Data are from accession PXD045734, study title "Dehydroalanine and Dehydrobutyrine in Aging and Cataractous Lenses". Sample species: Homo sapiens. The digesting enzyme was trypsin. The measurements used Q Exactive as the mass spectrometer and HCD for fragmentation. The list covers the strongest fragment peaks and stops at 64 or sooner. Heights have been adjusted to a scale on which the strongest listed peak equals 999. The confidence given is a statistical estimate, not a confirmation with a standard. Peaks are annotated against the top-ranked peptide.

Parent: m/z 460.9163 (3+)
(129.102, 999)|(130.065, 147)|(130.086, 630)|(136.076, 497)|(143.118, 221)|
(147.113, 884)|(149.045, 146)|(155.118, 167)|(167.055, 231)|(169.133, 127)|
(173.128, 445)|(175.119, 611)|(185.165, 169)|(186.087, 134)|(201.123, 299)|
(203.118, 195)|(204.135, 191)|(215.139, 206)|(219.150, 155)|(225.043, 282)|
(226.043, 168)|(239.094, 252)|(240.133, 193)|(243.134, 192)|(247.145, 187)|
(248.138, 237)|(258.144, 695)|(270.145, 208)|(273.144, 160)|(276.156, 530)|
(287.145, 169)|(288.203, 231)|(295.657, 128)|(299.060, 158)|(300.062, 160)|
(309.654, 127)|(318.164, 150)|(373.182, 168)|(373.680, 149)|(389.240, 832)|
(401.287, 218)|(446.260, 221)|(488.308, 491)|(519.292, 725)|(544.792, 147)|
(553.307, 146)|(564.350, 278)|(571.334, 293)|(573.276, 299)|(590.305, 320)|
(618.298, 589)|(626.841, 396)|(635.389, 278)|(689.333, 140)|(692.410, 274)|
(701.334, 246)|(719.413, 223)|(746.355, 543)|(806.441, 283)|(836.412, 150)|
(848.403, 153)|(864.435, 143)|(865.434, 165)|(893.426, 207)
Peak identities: {"129.102": "y1-H2O", "130.086": "y1-NH3", "147.113": "y1", "248.138": "a2", "258.144": "y2-H2O", "276.156": "y2", "309.654": "b5^2", "373.680": "b6^2", "389.240": "y3", "488.308": "y4", "544.792": "y9-NH3^2", "553.307": "y9^2", "590.305": "a5", "618.298": "b5", "626.841": "y10^2", "746.355": "b6", "865.434": "a7", "893.426": "b7"}
Candidate sequences:
1) [Carbamidomethyl]-AFRGEQFVLEK (85%)
2) other (15%)
Elemental formula: C63H97N17O18
Calculated mass: 1379.7197 Da
Intensity explained: 43%
Taxon: Homo sapiens